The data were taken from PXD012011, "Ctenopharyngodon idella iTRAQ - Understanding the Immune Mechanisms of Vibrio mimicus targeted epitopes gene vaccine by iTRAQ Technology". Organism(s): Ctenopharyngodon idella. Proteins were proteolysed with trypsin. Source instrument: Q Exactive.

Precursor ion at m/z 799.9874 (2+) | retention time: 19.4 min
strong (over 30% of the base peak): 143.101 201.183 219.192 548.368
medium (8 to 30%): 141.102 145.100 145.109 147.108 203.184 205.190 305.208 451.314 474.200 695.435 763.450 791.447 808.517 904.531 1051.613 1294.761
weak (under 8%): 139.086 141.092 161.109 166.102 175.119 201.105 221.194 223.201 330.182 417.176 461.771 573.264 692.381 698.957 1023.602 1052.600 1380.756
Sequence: SDK(+304.21)GVLFPK(+304.21), 99%
Chemical formula: C60[13C]14H123N17[15N]2O19 | Intensity explained: 37% | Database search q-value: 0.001 | Organism: Ctenopharyngodon idella | Observed mass: 1597.960 Da
Ions assigned:
305.208: tag ion
451.314: y1
548.368: y2
692.381: b4
695.435: y3
698.957: y7++
791.447: b5
808.517: y4
904.531: b6
1023.602: a7
1051.613: b7